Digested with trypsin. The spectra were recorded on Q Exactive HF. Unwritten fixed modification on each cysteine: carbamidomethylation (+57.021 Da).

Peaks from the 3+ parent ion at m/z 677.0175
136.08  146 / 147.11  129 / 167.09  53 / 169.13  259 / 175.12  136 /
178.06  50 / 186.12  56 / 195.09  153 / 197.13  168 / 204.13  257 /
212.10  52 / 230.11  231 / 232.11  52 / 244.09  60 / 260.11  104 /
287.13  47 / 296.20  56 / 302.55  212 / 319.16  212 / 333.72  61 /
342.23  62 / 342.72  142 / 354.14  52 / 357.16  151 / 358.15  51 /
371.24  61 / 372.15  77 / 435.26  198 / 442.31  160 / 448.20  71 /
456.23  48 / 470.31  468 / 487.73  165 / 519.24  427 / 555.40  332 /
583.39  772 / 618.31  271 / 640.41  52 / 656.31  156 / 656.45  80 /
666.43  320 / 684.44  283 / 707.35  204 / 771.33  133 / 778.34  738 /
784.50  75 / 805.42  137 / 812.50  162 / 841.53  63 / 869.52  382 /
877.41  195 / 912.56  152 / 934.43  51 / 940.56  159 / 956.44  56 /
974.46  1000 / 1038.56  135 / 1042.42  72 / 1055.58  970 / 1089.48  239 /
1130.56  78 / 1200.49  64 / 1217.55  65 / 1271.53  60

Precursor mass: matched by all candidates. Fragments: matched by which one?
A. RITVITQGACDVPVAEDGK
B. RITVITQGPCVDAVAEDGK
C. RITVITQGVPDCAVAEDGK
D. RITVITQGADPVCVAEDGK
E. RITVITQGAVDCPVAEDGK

It is D, RITVITQGADPVCVAEDGK. Number of matched b and y ions: 18 for A, 16 for B, 16 for C, 23 for D and 18 for E.

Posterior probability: 99%
Fragment matches: y9 974.46; b10 1055.58; b5 583.39; y7 778.34; b4 470.31; y5 519.24; b8 869.52; a5 555.40; b6-H2O 666.43; b6 684.44; y6 618.31; int(PV-CO) 169.13; y2 204.13; y10 1089.48; int(TQ) 230.11; y3 319.16; b8^2 435.26; y8 877.41; int(PV) 197.13; y9^2 487.73; b7 812.50; a4 442.31; b9 940.56; int(PVCVAE) 656.31; a9 912.56; int(PVC) 357.16; b6^2 342.72; b10-NH3 1038.56; y1 147.11; int(VC) 260.11; a6 656.45; int(QGAD) 372.15; a7 784.50; y4 448.20; y12 1217.55; a8 841.53; b3 371.24; b6-H2O^2 333.72; int(GAD) 244.09; y9-H2O 956.44; b3^2 186.12; int(TQ-H2O) 212.10; int(VC-CO) 232.11; int(PVCV) 456.23; int(TQG) 287.13